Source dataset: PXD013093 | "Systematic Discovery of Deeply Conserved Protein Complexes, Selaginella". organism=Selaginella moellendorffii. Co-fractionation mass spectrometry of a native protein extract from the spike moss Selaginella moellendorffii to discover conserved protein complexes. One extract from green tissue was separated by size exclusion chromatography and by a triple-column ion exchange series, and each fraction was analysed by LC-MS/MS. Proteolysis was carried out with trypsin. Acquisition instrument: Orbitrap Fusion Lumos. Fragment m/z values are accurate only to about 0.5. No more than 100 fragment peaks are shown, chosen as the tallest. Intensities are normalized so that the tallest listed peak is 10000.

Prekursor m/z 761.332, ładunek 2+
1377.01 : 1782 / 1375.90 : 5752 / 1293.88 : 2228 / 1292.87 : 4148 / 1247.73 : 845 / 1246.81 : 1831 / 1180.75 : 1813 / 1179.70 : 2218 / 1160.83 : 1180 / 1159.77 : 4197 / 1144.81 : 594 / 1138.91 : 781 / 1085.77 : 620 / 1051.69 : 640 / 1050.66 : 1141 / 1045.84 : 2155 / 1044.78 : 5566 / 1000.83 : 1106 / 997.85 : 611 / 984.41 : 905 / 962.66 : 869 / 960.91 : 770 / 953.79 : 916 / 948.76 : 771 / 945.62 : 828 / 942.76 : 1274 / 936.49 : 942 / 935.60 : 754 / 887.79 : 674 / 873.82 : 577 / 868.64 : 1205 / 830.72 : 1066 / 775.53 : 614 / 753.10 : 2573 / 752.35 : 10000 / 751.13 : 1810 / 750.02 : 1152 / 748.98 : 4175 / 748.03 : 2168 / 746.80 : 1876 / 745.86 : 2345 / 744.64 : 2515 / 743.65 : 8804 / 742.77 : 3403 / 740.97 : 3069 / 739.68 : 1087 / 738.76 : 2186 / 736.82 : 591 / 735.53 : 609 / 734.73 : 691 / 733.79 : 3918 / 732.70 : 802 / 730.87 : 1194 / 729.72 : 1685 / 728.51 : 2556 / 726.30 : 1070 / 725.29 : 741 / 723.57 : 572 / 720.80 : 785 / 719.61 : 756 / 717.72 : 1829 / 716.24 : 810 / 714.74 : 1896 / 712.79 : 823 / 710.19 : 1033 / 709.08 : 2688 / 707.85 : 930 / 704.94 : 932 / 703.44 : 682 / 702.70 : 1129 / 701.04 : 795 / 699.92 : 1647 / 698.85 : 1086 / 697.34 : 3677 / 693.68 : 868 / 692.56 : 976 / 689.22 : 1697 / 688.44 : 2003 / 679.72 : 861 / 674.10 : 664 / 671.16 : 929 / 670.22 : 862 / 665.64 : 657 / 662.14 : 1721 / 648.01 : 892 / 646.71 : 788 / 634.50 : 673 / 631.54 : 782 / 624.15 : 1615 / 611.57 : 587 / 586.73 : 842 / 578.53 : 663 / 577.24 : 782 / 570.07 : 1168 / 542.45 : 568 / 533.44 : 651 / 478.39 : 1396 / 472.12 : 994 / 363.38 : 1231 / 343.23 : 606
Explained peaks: y3+ +SEQ (363.38), y4+ +D (478.39), y6+ +DV (692.56), y8+ +DK (935.60), y9+ +D (1050.66), y10+ +E (1179.70), y11+ +I (1292.87), b7+ (830.72), b8+ +D (945.62), b9+ +V (1044.78), b10+ +D (1159.77), b11+ +S (1246.81), b12+ +E (1375.90), p-H2O++ (752.35), b9+ iso1 (1045.84), y9+ iso1 (1051.69), b10+ iso1 (1160.83), y10+ iso1 (1180.75), b11+ iso1 (1247.73), y11+ iso1 (1293.88), b12+ iso1 (1377.01)
Best hit: TQIEDDKDVDSEQ
Estimated probability: 99%
PTMs: none | Elemental formula: C60H96N16O30 | Monoisotopic mass: 1520.6478 Da | Bonds covered: 10 of 12 | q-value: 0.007 | Precursor neutral mass: 1520.649 Da | Termini: one end was not made by the enzyme | Order not shown by the fragments: T1-Q2, D6-K7